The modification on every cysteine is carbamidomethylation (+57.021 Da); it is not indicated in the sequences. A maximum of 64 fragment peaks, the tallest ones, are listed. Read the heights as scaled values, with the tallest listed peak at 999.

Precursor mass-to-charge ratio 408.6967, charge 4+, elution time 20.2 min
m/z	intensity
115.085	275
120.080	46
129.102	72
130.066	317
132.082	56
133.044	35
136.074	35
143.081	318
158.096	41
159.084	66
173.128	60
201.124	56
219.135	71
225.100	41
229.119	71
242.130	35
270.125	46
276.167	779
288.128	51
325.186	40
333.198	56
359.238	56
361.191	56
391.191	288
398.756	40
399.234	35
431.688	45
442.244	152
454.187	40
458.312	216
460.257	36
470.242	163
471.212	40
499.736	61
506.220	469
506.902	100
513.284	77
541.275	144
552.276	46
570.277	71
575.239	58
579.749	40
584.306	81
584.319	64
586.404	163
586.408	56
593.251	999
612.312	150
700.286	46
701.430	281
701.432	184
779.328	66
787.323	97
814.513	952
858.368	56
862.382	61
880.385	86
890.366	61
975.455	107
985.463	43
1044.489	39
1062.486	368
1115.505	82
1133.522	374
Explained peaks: y2 = 333.20, y3 = 470.24, y5 = 584.31, y8(2+) = 499.74, y9(2+) = 579.75, y12(3+) = 506.90, y1-H2O = 129.10, imm(F) = 120.08, imm(C(cam)) = 133.04, imm(Y) = 136.07
Candidate peptides:
- IRFGCYNHGGHWK: probable, 90%
Mass error: +0.1 ppm
Explained intensity: 7%
Cleavages seen: 6 of 12
Species: Cucumis melo
Neutral mass: 1630.758 Da

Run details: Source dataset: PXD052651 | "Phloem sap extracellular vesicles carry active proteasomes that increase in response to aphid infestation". organism=Cucumis melo var. momordica. Conditions of this sample: material: phloem sap extracellular vesicles. Digested with trypsin. MS used: TripleTOF 5600.